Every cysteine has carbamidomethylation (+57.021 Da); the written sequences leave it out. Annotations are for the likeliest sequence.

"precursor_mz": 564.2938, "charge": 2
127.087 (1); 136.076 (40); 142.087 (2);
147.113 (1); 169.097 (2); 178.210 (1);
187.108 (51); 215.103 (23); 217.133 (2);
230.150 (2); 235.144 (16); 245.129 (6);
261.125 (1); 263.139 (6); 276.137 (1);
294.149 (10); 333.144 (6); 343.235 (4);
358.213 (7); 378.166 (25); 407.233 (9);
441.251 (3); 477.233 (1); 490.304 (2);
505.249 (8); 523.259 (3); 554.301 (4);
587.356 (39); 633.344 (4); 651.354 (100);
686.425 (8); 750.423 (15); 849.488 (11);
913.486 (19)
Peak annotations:
147.113 y1
294.149 y2
407.233 y3
554.301 y4
651.354 y5
750.423 y6
913.486 y7
215.103 b2
378.166 b3
477.233 b4
230.150 y2-CH4SO
276.137 y2-H2O
343.235 y3-CH4SO
490.304 y4-CH4SO
587.356 y5-CH4SO
686.425 y6-CH4SO
849.488 y7-CH4SO
187.108 a2
217.133 int PF-CO
235.144 int VY-CO
245.129 int PF
261.125 int LM(ox)
263.139 int VY
358.213 int PFL
505.249 int PFLM(ox)
136.076 imm. Y
Top hit: DVYVPFLM(ox)K (prob. 99%)
Modifications: oxidation on M8
Molecular formula: C54H82N10O14S
Monoisotopic mass: 1126.5733 Da
Share of listed intensity explained: 95%
Backbone bonds with an ion: 7 of 8
From protein: NPC intracellular cholesterol transporter 1 isoform X1 (LOC113497190, A0A7E5VWB4)

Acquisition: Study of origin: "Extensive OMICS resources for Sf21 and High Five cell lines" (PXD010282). The study covers Spodoptera frugiperda and Trichoplusia ni. The sample: strain: High Five; material: cells; extract: tryptic peptides, high pH reversed-phase prefractionated; method: MaxQuant Andromeda peak list, HCD FTMS. Proteins were proteolysed with trypsin. Peaks come from MaxQuant's processed lists, in which most multiply charged fragments are given as 1+.